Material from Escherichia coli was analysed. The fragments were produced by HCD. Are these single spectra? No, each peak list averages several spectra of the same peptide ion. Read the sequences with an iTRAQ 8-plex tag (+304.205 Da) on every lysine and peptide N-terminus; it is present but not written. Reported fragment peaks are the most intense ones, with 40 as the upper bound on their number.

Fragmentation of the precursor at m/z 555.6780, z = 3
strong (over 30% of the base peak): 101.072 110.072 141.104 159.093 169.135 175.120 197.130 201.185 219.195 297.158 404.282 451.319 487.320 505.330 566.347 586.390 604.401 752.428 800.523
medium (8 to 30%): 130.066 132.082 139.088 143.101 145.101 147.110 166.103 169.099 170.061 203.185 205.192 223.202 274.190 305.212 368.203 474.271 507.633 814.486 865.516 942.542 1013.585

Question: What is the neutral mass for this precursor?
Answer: A neutral mass of 1664.012 Da follows from (m/z − 1.00728) × 3.

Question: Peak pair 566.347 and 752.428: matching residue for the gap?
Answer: Observed difference: 186.081. Matching residue: tryptophan (W). Residue mass: 186.079.

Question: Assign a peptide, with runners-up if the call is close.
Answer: VTVPVLWDK, 99%

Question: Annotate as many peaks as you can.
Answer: y1 = 451.32; y2 = 566.35; y3 = 752.43; y4 = 865.52; b1 = 404.28; b2 = 505.33; b3 = 604.40; b5 = 800.52; y3-NH3^2 = 368.20; b2-H2O = 487.32; b3-H2O = 586.39; int VP-CO = 169.14; int VP = 197.13; Imm-W = 159.09; intact tag = 305.21